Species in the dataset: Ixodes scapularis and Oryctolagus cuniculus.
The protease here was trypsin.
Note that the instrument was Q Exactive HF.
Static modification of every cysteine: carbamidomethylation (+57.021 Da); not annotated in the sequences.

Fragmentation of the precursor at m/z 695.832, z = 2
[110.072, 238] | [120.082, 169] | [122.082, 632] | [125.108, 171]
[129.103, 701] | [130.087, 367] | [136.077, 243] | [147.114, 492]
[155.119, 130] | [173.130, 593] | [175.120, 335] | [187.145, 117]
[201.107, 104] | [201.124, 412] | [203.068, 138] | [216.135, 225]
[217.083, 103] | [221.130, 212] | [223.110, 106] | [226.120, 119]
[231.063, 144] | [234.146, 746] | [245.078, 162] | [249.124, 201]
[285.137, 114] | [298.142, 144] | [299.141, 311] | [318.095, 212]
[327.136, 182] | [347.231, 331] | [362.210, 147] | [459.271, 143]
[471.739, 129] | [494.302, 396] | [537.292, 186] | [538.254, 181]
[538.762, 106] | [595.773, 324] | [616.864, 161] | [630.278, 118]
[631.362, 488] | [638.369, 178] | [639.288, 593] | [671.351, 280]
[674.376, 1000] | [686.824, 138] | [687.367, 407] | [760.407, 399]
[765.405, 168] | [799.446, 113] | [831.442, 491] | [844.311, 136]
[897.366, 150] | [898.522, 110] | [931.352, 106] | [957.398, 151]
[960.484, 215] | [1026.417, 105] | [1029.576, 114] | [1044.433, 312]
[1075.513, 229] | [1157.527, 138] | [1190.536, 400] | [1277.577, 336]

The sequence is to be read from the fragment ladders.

The precursor, m/z 695.832 with charge state 2+, has neutral mass 1389.649 Da.

y ions: C-terminus first, starting mass water plus a proton (19.018):
y1 147.114: +128.096 = K
y2 234.146: +87.032 = S
y3 347.231: +113.085 = L/I
y4 494.302: +147.071 = F
y5 631.362: +137.060 = H
y6 760.407: +129.045 = E
y7 831.442: +71.035 = A
y8 960.484: +129.042 = E
y9 1075.513: +115.029 = D
y10 1190.536: +115.023 = D
y11 1277.577: +87.041 = S
Taking the last y ion from MH+ leaves 113.08 = L/I

b-ion series, N-terminus onward, starting at 1.007 (a proton):
b2 201.124: +200.117 = a mass that would fit L/I + S, or T + V
b 897.366: +696.242 = an unassigned stretch
b 1044.433: +147.067 = F
b 1157.527: +113.094 = L/I
Remaining mass between the last b ion and MH+ - H2O: 215.12 = a mass that would fit K + S

The peptide LSDDEAEHFLSK is the match, with a theoretical mass of 1389.641 Da. The mass differences alone cannot distinguish L from I.

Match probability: 0.99
Ion assignments:
ion	m/z
imm(H)	110.072
imm(F)	120.082
y1-H2O+	129.103
y1-NH3+	130.087
y1+	147.114
a2+	173.130
b2+	201.124
int. SD	203.068
y2-H2O+	216.135
int. DE-CO	217.083
int. DD	231.063
y2+	234.146
int. DE	245.078
int. HF	285.137
b3-H2O+	298.142
int. SDD	318.095
y3+	347.231
y8-H2O++	471.739
y4+	494.302
y9++	538.254
y10++	595.773
y11-H2O++	630.278
y5+	631.362
y11++	639.288
parent-H2O++	686.824
y6+	760.407
y7+	831.442
b8+	897.366
y8+	960.484
b9-H2O+	1026.417
b9+	1044.433
y9+	1075.513
b10+	1157.527
y10+	1190.536
y11+	1277.577